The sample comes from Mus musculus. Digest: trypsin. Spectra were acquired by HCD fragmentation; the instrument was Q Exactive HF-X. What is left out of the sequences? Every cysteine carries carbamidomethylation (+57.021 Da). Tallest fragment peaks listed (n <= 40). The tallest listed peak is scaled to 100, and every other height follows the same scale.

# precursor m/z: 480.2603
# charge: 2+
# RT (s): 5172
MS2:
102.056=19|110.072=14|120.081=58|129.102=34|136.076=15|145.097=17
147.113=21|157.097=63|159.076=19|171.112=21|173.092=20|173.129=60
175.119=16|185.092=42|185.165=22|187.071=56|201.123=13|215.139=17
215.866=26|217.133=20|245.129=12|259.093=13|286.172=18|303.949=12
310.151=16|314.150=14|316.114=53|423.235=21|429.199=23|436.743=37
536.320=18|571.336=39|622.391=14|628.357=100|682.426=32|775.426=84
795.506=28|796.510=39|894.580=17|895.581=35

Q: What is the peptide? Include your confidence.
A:
1. SPFGPWLR [0.99]

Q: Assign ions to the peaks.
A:
* 628.36 = y5
* 775.43 = y6
* 157.10 = a2
* 120.08 = immonium F
* 185.09 = b2
* 571.34 = y4
* 436.74 = y7 2+
* 286.17 = y4 2+
* 175.12 = y1
* 314.15 = b3-H2O
Probably co-isolated: IGEEIVITAHILK (3+, m/z 479.29): y1 147.11, b2 171.11, b4 429.20, y6 682.43, y7 795.51, y8 894.58